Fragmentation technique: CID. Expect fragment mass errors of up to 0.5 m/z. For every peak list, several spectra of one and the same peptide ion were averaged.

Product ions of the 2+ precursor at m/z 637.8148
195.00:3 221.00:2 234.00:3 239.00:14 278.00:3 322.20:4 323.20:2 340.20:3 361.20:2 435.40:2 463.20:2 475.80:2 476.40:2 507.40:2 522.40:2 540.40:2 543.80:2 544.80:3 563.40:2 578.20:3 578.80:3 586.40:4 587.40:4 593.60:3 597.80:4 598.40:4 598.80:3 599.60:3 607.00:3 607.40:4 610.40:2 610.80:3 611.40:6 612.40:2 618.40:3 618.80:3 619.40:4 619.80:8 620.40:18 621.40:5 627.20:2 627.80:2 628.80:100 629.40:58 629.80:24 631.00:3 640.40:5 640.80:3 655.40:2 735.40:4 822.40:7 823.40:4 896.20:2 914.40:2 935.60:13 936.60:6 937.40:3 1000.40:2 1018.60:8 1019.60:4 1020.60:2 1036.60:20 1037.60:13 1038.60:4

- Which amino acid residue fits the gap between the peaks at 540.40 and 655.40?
  Gap 115.00: aspartate (D), residue mass 115.03.

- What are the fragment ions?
  361.20 y3, 476.40 y4, 563.40 y5, 620.40 y6, 735.40 y7, 822.40 y8, 935.60 y9, 1036.60 y10, 239.00 b2, 340.20 b3, 540.40 b5, 655.40 b6, 914.40 b9, 1018.60 y10-H2O, 322.20 b3-H2O, 522.40 b5-H2O, 628.80 precursor-H2O++, 621.40 y6 iso1, 823.40 y8 iso1, 936.60 y9 iso1, 1037.60 y10 iso1

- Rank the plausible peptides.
  1. THTLSDGSDLTK, 0.99

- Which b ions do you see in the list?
  b2, b3, b5, b6 and b9.

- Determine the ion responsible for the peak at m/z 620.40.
  What appears at m/z 620.40 is y6, namely the last 6 residues (GSDLTK), charge 1+.

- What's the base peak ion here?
  m/z 628.80: precursor-H2O++, the whole peptide after loss of water.

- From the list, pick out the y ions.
  y3, y4, y5, y6, y7, y8, y9 and y10.